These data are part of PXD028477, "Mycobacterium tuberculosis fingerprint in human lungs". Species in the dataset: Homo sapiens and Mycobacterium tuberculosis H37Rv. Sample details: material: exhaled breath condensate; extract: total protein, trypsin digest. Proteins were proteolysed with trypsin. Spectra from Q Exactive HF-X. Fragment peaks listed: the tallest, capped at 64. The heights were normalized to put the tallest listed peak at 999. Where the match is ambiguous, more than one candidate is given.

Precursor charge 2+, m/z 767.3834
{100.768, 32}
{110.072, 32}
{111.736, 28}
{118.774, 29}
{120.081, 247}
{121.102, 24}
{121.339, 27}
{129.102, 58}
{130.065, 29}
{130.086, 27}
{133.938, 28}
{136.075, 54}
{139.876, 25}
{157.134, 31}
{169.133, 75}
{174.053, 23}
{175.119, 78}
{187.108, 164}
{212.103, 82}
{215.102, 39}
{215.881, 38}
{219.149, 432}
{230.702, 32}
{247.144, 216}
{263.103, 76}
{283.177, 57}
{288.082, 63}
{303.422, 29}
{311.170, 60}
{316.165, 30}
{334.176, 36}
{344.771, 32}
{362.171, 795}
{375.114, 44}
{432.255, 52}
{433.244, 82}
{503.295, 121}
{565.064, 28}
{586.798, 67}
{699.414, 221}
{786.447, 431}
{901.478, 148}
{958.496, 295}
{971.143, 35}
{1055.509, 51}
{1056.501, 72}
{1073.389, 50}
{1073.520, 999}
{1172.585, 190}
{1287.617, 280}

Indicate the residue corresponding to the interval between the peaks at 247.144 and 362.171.
gap=115.027; residue=aspartate (D); residue mass=115.027

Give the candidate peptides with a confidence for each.
VFDVDGDSPVAGTVR
ID confidence: near certain, 99%
Other contenders: none

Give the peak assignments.
120.081: imm. F; 175.119: y1; 187.108: int DV-CO; 215.102: int DV; 219.149: a2; 247.144: b2; 263.103: int FD; 288.082: int DGD; 334.176: a3; 362.171: b3; 375.114: int DGDS; 432.255: y4; 503.295: y5; 586.798: y12++; 699.414: y7; 786.447: y8; 901.478: y9; 958.496: y10; 1055.509: y11-H2O; 1056.501: y11-NH3; 1073.520: y11; 1172.585: y12; 1287.617: y13

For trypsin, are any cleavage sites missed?
No, none.

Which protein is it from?
Conserved protein (Rv1056, O53404, Mycobacterium tuberculosis), residues 93 to 107.

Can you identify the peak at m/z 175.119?
The identity of the m/z 175.119 peak is y1: the last residue (R), charge 1+.

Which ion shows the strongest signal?
m/z 1073.520 is labelled y11, which refers to the last 11 residues (DGDSPVAGTVR), charge 1+.